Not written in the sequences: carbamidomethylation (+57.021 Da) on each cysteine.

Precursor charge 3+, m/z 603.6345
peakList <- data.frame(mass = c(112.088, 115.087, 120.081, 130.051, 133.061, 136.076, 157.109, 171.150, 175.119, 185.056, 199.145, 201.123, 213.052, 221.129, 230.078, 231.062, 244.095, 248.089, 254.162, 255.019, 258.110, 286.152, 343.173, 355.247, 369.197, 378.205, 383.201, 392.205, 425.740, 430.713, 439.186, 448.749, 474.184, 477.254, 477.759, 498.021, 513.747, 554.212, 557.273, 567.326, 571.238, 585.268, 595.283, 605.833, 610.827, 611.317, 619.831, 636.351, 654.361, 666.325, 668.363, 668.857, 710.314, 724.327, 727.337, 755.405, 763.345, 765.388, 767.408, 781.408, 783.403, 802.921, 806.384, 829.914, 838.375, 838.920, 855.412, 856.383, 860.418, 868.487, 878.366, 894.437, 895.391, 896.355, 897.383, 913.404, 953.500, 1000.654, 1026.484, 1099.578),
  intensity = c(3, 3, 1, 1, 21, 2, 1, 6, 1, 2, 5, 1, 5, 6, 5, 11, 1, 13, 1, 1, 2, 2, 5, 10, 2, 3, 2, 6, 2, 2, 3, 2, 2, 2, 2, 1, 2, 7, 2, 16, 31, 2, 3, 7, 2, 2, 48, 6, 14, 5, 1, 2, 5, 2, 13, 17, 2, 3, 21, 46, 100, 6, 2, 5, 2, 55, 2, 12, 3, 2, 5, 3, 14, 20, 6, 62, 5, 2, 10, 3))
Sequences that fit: {"VVRPDSELGERPPEDN": "99%"}
Calculated mass: 1807.8701 Da
Error: +6.4 ppm
Bond coverage: 13 of 15
Species: Homo sapiens
Precursor neutral mass: 1807.882 Da
Residues the ladder does not order: P4-D5, P13-E14
Fragment ions:
783.403 → b7
913.404 → y8
838.920 → b15²⁺
619.831 → b11²⁺
781.408 → b14²⁺
571.238 → y5
133.061 → y1
755.405 → a7
567.326 → b5
654.361 → b6
895.391 → y8-H2O
248.089 → y2
727.337 → y6
856.383 → y7
231.062 → y2-NH3
1026.484 → y9
355.247 → b3
554.212 → y5-NH3
171.150 → a2
636.351 → b6-H2O
392.205 → b7²⁺
829.914 → b15-H2O²⁺
343.173 → internal GER
710.314 → y6-NH3
953.500 → b9
230.078 → y2-H2O
199.145 → b2
439.186 → internal PPED
765.388 → b7-H2O
112.088 → imm. R-NH3
448.749 → b8²⁺
474.184 → y4
513.747 → y9²⁺
855.412 → y15²⁺
477.759 → b9²⁺ M+1
838.375 → y7-H2O
383.201 → b7-H2O²⁺
611.317 → b11-NH3²⁺
477.254 → b9²⁺
610.827 → b11-H2O²⁺
286.152 → internal ER
668.363 → b12²⁺
254.162 → internal RP

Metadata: The sample analysed here came from Homo sapiens. The method of fragmentation was HCD.